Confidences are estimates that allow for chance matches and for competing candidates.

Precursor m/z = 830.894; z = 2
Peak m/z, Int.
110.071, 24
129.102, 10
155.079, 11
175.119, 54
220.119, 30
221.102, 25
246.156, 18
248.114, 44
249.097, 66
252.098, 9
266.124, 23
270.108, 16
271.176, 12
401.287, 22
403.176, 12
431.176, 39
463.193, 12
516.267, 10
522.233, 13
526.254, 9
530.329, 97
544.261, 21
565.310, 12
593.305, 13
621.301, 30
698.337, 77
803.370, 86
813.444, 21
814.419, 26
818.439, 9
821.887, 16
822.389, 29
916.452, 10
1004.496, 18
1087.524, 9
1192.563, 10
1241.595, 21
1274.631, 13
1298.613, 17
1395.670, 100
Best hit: QHPGPGGNIPAEMEAR
Confidence: confident, 99%
Mods: none
Monoisotopic mass: 1659.7787 Da
Intensity explained: 60%
Backbone bonds with an ion: 8 of 15
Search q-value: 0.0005
Species: Mus musculus
Neutral mass: 1659.773 Da
Cleavage: one end was not made by the enzyme
Stretches of unproven order: Q1-H2, P5-G6, G7-N8, P10-E14
Fragment matches: 110.07: imm H, 175.12: y1, 246.16: y2, 248.11: b2-H2O, 249.10: b2-NH3, 266.12: b2, 403.18: b4-NH3, 544.26: y10^2, 621.30: y12^2, 698.34: y14^2, 803.37: y7, 821.89: precursor-H2O^2, 822.39: precursor-NH3^2, 916.45: y8, 1087.52: y10, 1241.60: y12, 1298.61: y13, 1395.67: y14

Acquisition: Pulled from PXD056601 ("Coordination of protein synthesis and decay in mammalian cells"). The biological material was derived from Mus musculus. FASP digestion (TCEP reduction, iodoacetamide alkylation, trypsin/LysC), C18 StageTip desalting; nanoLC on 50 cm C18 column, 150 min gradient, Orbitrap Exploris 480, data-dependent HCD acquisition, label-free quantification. Peptides were produced with trypsin as the protease. Setup: Orbitrap Exploris 480, HCD.